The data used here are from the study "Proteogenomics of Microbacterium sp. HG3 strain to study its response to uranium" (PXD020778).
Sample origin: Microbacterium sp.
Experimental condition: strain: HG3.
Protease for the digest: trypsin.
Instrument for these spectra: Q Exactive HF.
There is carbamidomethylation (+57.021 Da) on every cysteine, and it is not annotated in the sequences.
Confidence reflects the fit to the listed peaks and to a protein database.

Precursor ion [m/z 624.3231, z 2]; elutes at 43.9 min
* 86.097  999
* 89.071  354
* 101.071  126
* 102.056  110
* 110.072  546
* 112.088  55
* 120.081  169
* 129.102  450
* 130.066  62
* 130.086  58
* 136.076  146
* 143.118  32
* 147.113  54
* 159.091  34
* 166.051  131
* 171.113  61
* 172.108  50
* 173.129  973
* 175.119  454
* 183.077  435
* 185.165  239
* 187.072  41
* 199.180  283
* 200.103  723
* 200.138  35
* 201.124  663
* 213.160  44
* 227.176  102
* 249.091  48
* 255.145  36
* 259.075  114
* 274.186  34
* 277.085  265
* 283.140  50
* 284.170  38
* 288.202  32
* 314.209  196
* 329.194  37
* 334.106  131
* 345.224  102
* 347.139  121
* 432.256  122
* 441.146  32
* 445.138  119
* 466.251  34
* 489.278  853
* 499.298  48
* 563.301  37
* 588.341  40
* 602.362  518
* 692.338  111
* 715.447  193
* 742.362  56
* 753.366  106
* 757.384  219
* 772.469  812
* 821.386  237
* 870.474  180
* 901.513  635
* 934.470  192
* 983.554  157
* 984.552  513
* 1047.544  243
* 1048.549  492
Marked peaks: y1 175.119; y2 288.202; y3 345.224; y4 432.256; y5 489.278; y6 602.362; y7 715.447; y8 772.469; y9 901.513; y10 1048.549; b2 200.103; b3 347.139; y10-CH4SO 984.552; b2-NH3 183.077; b3-CH4SO 283.140; a2 172.108; internal GL-CO 143.118; internal GL 171.113; internal EG 187.072; internal LL-CO 199.180; internal LL 227.176; internal M(ox)E-CO 249.091; internal M(ox)E-H2O 259.075; internal M(ox)E 277.085; internal M(ox)EG 334.106; imm L/I 86.097; imm Q 101.071; imm E 102.056; imm R-NH3 112.088
Interpretation: AQM(ox)EGLLGSGLR (prob. 99%)
Modifications: oxidation on M3 | Elemental formula: C51H90N16O18S | Precursor mass error: -1.9 ppm | Backbone bonds with an ion: 10 of 11 | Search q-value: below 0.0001 | Precursor neutral mass: 1246.632 Da